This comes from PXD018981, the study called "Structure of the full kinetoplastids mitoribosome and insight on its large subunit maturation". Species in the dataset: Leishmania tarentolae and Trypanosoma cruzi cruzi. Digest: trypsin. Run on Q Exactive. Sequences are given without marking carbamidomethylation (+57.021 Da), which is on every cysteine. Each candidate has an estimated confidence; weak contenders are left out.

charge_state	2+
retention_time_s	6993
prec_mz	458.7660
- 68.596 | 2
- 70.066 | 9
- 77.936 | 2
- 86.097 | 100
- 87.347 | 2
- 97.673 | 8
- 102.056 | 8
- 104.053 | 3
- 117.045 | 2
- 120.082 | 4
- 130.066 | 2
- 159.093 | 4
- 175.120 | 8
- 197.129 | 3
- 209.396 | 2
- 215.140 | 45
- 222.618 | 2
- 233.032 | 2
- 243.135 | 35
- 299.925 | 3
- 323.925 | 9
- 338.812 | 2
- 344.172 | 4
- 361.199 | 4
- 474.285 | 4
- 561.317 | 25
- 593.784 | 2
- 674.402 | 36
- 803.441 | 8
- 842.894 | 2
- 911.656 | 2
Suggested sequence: LEISLWR (very high)
Modifications: none
Elemental formula: C43H69N11O11
Theoretical neutral mass: 915.5178 Da
Mass error: -0.4 ppm
Explained intensity: 82%
Cleavages seen: 6 of 6
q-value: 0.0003
Organism: Leishmania tarentolae
Measured neutral mass: 915.517 Da
Peaks accounted for: 86.097 immonium L/I, 102.056 immonium E, 159.093 immonium W, 175.120 y1, 215.140 a2, 243.135 b2, 344.172 y2-NH3, 361.199 y2, 474.285 y3, 561.317 y4, 674.402 y5, 803.441 y6